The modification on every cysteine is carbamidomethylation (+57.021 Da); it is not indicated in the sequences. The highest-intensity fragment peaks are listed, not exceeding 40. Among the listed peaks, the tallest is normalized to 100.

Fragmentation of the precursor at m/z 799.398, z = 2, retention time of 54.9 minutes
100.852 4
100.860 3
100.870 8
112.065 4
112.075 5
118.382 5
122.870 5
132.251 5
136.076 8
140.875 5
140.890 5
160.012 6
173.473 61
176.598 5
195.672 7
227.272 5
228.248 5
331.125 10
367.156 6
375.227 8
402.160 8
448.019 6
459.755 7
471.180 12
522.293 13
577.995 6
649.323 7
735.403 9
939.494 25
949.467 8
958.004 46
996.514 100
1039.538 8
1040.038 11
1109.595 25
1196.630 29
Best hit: SGADASIGGFGGVFDLK (confidence 0.99)
Modifications: none | Monoisotopic mass: 1596.7784 Da | Backbone bonds with an ion: 8 of 16 | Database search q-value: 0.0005 | Organism: Schizosaccharomyces japonicus | Precursor neutral mass: 1596.781 Da
Interpreted peaks:
100.852 4 n/a
100.860 3 n/a
100.870 8 n/a
112.065 4 n/a
112.075 5 n/a
118.382 5 n/a
122.870 5 n/a
132.251 5 n/a
136.076 8 n/a
140.875 5 n/a
140.890 5 n/a
160.012 6 n/a
173.473 61 n/a
176.598 5 n/a
195.672 7 n/a
227.272 5 n/a
228.248 5 n/a
331.125 10 b4+
367.156 6 n/a
375.227 8 y3+
402.160 8 b5+
448.019 6 n/a
459.755 7 n/a
471.180 12 b6-H2O+
522.293 13 y4+
577.995 6 n/a
649.323 7 n/a
735.403 9 y7+
939.494 25 y9+
949.467 8 n/a
958.004 46 n/a
996.514 100 y10+
1039.538 8 n/a
1040.038 11 n/a
1109.595 25 y11+
1196.630 29 y12+

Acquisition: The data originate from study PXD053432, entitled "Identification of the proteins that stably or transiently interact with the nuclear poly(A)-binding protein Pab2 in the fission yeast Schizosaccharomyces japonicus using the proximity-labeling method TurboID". Organism of origin: Schizosaccharomyces japonicus. The sample: material: vegetative cells; genotype: parental strain (untagged); treatment: no bait (parental control); extract: streptavidin enrichment of biotinylated proteins. Proteolysis was carried out with trypsin. Tandem mass spectra were obtained on Orbitrap Fusion by means of HCD fragmentation.